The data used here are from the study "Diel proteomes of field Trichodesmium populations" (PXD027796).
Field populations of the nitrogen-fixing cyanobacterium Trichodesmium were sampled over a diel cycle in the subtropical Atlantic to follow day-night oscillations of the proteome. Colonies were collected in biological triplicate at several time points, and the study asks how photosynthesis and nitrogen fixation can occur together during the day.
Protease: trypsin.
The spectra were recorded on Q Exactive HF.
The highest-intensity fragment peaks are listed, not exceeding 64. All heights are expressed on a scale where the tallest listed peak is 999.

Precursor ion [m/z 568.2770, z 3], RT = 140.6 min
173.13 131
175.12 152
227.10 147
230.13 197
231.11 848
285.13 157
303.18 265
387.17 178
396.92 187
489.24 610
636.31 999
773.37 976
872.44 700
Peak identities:
636.31 y5
773.37 y6
872.44 y7
489.24 y4
303.18 y2
387.17 b3-H2O
285.13 internal-HF
175.12 y1
227.10 internal-EP
Hits: {"QFEPESIVHFGEQR": 0.90}
PTMs: none
Formula: C76H111N21O24
Error: -1.1 ppm
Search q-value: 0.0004
Precursor neutral mass: 1701.809 Da
Stretches of unproven order: Q1-I7, G11-E12